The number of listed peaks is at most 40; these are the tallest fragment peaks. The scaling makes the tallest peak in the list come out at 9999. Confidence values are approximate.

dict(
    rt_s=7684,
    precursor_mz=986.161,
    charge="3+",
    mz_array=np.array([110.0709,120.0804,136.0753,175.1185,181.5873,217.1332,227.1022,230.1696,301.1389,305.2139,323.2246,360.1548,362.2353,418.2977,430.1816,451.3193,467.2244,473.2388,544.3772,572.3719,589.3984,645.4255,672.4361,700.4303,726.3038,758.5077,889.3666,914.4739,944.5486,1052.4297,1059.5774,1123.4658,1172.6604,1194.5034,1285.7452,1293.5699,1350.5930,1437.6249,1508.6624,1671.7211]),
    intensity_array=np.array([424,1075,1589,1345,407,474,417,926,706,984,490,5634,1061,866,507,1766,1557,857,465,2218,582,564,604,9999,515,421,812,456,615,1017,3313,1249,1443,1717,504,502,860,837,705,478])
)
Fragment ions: 120.0804 imm(F), 136.0753 imm(Y), 175.1185 y1, 305.2139 tag ion, 360.1548 internal PFD, 362.2353 b1, 467.2244 y3, 473.2388 internal PFDL, 544.3772 a3, 572.3719 b3, 672.4361 a4, 700.4303 b4, 726.3038 y6, 889.3666 y7, 944.5486 b6, 1052.4297 y8, 1059.5774 b7, 1123.4658 y9, 1172.6604 b8, 1194.5034 y10, 1285.7452 b9, 1293.5699 y11, 1350.5930 y12, 1437.6249 y13, 1508.6624 y14, 1671.7211 y15
Peptide matches:
  [TMTpro]-GPLQPFDLLYASGVAAYYSGDYER 99%
Modified residues: a TMTpro tag on the N-terminus | Protein match: Prolyl 3-hydroxylase 2 (P3h2, Q8CG71) | Taxon: Mus musculus | Precursor neutral mass: 2955.461 Da | Stretches of unproven order: P2-L3, P5-F6, S19-D21, Y22-E23

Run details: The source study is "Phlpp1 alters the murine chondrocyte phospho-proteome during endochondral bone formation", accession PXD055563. This one is from Mus musculus. Sample details: material: chondrocytes; extract: total protein (unenriched); fraction: 03. Enzymatic digestion was performed using trypsin. Measurements were performed with Orbitrap Fusion Lumos as the instrument.